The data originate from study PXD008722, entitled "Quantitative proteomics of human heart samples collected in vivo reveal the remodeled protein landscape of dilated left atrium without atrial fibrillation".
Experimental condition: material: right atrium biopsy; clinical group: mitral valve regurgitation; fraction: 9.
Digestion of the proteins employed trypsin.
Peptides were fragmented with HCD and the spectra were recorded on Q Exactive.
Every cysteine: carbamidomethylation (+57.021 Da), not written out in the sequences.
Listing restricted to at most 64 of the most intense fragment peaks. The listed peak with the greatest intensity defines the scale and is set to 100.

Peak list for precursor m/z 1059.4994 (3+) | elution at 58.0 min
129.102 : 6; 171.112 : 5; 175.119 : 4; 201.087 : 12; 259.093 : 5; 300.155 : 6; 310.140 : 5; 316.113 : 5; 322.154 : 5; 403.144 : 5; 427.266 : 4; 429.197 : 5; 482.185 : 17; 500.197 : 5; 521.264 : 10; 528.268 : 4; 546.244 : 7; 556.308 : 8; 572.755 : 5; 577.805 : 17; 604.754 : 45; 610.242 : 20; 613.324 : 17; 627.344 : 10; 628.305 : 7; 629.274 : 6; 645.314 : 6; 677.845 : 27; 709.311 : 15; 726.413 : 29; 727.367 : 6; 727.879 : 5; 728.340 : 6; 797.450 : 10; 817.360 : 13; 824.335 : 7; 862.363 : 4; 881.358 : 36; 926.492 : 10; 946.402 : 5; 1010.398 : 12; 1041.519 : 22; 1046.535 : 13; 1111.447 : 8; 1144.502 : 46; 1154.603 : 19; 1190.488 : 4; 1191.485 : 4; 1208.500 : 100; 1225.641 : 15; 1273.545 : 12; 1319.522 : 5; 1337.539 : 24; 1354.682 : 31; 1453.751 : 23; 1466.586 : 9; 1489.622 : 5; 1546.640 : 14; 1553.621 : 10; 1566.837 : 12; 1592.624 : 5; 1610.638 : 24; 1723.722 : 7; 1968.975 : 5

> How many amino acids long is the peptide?
A total of 29 residues.

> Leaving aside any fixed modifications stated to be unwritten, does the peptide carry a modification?
Yes; oxidation on M28.

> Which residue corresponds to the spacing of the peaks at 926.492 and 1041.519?
They sit 115.027 apart, and that matches aspartate (D) (residue mass 115.027).

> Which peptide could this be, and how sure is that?
KNLAEAVAEDLAEVLGSEEPTEGDVQCM(ox)R, near certain

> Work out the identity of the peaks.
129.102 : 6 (none); 171.112 : 5 (internal AV); 175.119 : 4 (y1); 201.087 : 12 (internal AE); 259.093 : 5 (internal EE); 300.155 : 6 (internal EAV); 310.140 : 5 (none); 316.113 : 5 (internal AED); 322.154 : 5 (y2); 403.144 : 5 (internal GSEE); 427.266 : 4 (b4); 429.197 : 5 (internal AEDL); 482.185 : 17 (y3); 500.197 : 5 (internal PTEGD); 521.264 : 10 (b10²⁺); 528.268 : 4 (none); 546.244 : 7 (y4-CH4SO); 556.308 : 8 (b5); 572.755 : 5 (y10-CH4SO²⁺); 577.805 : 17 (b11²⁺); 604.754 : 45 (y10²⁺); 610.242 : 20 (y4); 613.324 : 17 (b12²⁺); 627.344 : 10 (b6); 628.305 : 7 (none); 629.274 : 6 (none); 645.314 : 6 (y5-CH4SO); 677.845 : 27 (b13²⁺); 709.311 : 15 (y5); 726.413 : 29 (b7); 727.367 : 6 (none); 727.879 : 5 (none); 728.340 : 6 (none); 797.450 : 10 (b8); 817.360 : 13 (y7-CH4SO); 824.335 : 7 (y6); 862.363 : 4 (y15²⁺); 881.358 : 36 (y7); 926.492 : 10 (b9); 946.402 : 5 (y8-CH4SO); 1010.398 : 12 (y8); 1041.519 : 22 (b10); 1046.535 : 13 (none); 1111.447 : 8 (y9); 1144.502 : 46 (y10-CH4SO); 1154.603 : 19 (b11); 1190.488 : 4 (y10-H2O); 1191.485 : 4 (y10-NH3); 1208.500 : 100 (y10); 1225.641 : 15 (b12); 1273.545 : 12 (y11-CH4SO); 1319.522 : 5 (y11-H2O); 1337.539 : 24 (y11); 1354.682 : 31 (b13); 1453.751 : 23 (b14); 1466.586 : 9 (y12); 1489.622 : 5 (y13-CH4SO); 1546.640 : 14 (y14-CH4SO); 1553.621 : 10 (y13); 1566.837 : 12 (b15); 1592.624 : 5 (y14-H2O); 1610.638 : 24 (y14); 1723.722 : 7 (y15); 1968.975 : 5 (b19)

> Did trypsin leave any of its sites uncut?
1: after K1.